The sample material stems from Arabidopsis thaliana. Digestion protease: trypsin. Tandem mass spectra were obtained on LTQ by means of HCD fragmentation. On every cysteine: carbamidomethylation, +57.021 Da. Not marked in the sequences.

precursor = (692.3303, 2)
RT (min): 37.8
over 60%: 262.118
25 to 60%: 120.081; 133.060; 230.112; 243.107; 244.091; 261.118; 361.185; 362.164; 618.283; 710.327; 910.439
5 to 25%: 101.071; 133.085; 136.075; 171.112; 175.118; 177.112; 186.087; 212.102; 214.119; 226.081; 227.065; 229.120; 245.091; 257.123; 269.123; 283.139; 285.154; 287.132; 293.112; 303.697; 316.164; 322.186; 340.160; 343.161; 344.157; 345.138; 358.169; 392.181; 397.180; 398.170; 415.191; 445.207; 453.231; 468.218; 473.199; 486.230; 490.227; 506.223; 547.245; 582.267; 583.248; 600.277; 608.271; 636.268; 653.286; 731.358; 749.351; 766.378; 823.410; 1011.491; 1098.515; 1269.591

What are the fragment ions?
y1 +N at 133.060; y2 +Q at 261.118; y3 +T at 362.164; y6 +GGA at 547.245; y7 +A at 618.283; y8 +I at 731.358; b2 +FN at 262.118; b3 +V at 361.185; b4 +E at 490.227; b5 +Y at 653.286; b6 +I at 766.378; y2-18 at 243.107; y2-17 at 244.091; y3-17 at 345.138; y4-18 at 415.191; y7-18 at 600.277; b2-17 at 245.091; b3-17 at 344.157; b4-17 at 473.199; b5-17 at 636.268; b6-17 at 749.351; int AGG at 186.087; int TQ-18 at 212.102; int NV at 214.119; int TQ at 230.112; int AGGA at 257.123; int GGAT at 287.132; int EY at 293.112; int NVE at 343.161; int GATQ at 358.169; int VEY at 392.181; int NVEY at 506.223; imm. Q at 101.071; imm. F at 120.081; imm. Y at 136.075

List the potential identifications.
FNVEYIAGGATQN
Confidence: confident

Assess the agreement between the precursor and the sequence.
Error in ppm: -0.4 (calculated m/z 692.3306).

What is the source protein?
Adenosine kinase 1 (ADK1, Q9SF85), residues 57 to 69; the same sequence is also encoded elsewhere (other genes: 5).

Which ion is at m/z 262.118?
m/z 262.118 is due to b2, that is, the first 2 residues (FN), charge 1+.